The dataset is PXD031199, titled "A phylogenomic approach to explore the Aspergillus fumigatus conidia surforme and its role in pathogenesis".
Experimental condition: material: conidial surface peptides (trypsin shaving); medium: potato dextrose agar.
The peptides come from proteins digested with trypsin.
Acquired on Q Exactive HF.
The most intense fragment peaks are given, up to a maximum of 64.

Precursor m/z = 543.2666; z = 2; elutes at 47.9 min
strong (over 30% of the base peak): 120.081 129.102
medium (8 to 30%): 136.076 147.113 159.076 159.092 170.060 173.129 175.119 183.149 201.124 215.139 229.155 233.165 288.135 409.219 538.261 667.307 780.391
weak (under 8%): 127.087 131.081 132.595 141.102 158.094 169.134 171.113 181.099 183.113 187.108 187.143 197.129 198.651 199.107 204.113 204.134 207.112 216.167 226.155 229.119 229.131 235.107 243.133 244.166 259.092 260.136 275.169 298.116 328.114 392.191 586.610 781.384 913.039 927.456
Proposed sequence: ASFLEEYAR
Confidence in the match: near certain
Modified residues: none; Elemental formula: C49H72N12O16; Error: -0.3 ppm; Bonds covered: 6 of 8; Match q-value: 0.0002; Stretches of unproven order: A1-S2, Y7-A8
Ion assignments: {"y1": 175.119, "y3": 409.219, "y4": 538.261, "y5": 667.307, "y6": 780.391, "y7": 927.456, "b2": 159.076, "y1-NH3": 158.094, "y2-NH3": 229.131, "y3-NH3": 392.191, "b3-H2O": 288.135, "a2": 131.081, "int SF-CO": 207.112, "int LE-CO": 215.139, "int SF": 235.107, "int LE": 243.133, "int EE": 259.092, "immonium F": 120.081, "immonium Y": 136.076}